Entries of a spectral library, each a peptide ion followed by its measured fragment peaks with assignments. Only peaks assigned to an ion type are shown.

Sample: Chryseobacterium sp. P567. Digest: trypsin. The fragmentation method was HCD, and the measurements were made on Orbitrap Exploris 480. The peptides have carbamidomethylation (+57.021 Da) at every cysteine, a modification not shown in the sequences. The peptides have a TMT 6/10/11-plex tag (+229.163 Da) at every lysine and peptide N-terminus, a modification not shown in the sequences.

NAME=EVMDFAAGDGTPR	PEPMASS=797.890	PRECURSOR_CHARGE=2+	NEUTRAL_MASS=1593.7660
Peak m/z	Abundance	annotation
112.087	4.3	Imm-R-NH3
120.081	6.8	Imm-F
158.092	5.0	y1-NH3
175.119	12.8	y1
230.170	36.3	tag ion
255.145	44.6	y2-NH3
272.172	17.7	y2
331.218	19.9	a1
359.213	55.1	b1
412.230	17.7	y4-H2O
430.241	100.0	y4
430.285	11.6	a2
458.281	28.6	b2
561.327	2.7	a3
589.321	16.2	b3
602.292	5.7	y6
673.326	6.0	y7
704.349	75.4	b4
744.363	9.5	y8
788.884	18.6	precursor-H2O++
823.423	4.1	a5
851.416	26.9	b5
873.416	2.6	y9-H2O
891.431	50.8	y9
894.459	4.8	a6
922.453	29.1	b6
993.491	16.4	b7
1006.458	12.6	y10
1050.512	5.6	b8
1137.499	22.9	y11
1165.540	43.2	b9
1222.562	8.7	b10
1236.568	24.6	y12
1295.616	4.2	a11
1305.593	3.1	b11-H2O
1323.609	8.5	b11
ID confidence: 99%

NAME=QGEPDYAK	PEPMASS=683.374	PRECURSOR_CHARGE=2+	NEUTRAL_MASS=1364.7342
Peak m/z	Abundance	annotation
136.076	1.6	Imm-Y
213.087	2.6	int PD
230.170	68.4	tag ion
330.234	20.1	a1
358.229	39.9	b1
376.151	2.0	int PDY
376.276	31.2	y1
415.250	17.1	b2
447.186	2.1	int PDYA
447.313	17.3	y2
516.297	30.3	a3
544.293	86.7	b3
610.376	70.9	y3
641.345	3.1	b4
674.370	11.5	precursor-H2O++
674.862	17.7	precursor-NH3++
708.377	2.1	y4-NH3
725.403	6.5	y4
739.349	1.8	b5-NH3
756.371	61.2	b5
822.454	100.0	y5
891.441	4.7	a6
919.433	13.7	b6
933.489	3.0	y6-H2O
951.500	5.1	y6
962.477	3.3	a7
990.471	13.5	b7
1008.516	39.3	y7
ID confidence: 99%

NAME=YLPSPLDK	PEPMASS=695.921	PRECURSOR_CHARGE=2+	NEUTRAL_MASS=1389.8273
Peak m/z	Abundance	annotation
183.149	1.3	int LP-CO
185.092	2.5	int PS
211.144	2.2	int LP
230.170	69.2	tag ion
326.171	3.0	int PLD
351.224	5.0	y4++
365.239	25.4	a1
376.276	58.4	y1
393.234	100.0	b1
395.230	1.0	int LPSP
443.266	1.8	y6++
474.277	1.1	y2-NH3
478.323	22.4	a2
491.303	13.3	y2
499.807	1.6	y7++
506.317	72.8	b2
510.256	2.8	int PSPLD
603.373	2.7	b3
604.387	3.6	y3
662.406	3.5	a4
672.392	1.1	b4-H2O
686.915	2.9	precursor-H2O++
690.402	12.6	b4
701.439	44.8	y4
770.456	2.0	y5-H2O
788.470	15.3	y5
867.512	5.4	y6-H2O
872.542	1.6	a6
885.523	97.4	y6
900.537	3.4	b6
998.607	21.1	y7
1015.565	16.0	b7
ID confidence: 99%